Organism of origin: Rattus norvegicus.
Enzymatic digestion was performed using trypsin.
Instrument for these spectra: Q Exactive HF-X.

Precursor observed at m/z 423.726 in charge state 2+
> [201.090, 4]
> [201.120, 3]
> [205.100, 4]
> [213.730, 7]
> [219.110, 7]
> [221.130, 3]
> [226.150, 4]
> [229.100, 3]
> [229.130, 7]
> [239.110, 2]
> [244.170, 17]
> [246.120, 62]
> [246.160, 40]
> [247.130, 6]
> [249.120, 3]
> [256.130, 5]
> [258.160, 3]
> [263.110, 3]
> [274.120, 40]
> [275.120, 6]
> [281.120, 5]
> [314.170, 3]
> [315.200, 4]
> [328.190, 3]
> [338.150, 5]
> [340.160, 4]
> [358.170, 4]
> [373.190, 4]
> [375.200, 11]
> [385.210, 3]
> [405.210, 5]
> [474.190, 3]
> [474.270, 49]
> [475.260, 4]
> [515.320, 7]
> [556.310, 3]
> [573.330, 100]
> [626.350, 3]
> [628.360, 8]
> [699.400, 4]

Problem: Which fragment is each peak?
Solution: 246.16 y2, 375.20 y3, 474.27 y4, 573.33 y5, 274.12 b2, 373.19 b3, 229.13 y2-NH3, 358.17 y3-NH3, 556.31 y5-NH3, 201.09 internal-EA, 328.19 internal-VVE

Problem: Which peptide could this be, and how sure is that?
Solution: SWVVEAR
ID confidence: 0.90

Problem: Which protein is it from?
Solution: NADPH--cytochrome P450 reductase (Por, P00388), residues 418 to 424.

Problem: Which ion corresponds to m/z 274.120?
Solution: At m/z 274.120: b2, corresponding to the first 2 residues (SW), charge 1+.

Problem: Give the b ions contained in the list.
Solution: b2 and b3.

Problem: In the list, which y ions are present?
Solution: y2, y3, y4 and y5.